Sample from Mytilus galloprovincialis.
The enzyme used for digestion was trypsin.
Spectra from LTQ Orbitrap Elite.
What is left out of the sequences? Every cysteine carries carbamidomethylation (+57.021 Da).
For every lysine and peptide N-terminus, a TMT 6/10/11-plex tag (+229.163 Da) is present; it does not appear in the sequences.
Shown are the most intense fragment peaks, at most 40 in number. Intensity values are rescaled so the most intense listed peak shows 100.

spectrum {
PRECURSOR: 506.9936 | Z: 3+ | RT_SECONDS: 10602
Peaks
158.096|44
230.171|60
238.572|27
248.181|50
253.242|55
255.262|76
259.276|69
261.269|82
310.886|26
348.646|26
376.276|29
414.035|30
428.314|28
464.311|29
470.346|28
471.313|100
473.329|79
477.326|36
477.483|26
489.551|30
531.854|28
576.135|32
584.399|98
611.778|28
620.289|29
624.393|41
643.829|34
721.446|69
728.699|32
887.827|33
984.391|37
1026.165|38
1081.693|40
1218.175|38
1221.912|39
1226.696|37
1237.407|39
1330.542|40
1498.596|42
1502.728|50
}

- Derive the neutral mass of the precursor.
  1517.959 Da, the result of (m/z minus 1.00728) times 3.

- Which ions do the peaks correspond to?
    376.276 y1+
  477.326 y2+
  624.393 y3+
  721.446 y4+
  471.313 b2+
  584.399 b3+
  230.171 tag ion

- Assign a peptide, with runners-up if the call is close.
  LQLLTPFTK [99%]

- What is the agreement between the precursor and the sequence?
  The calculated m/z comes out at 506.9935, for an error of +0.2 ppm.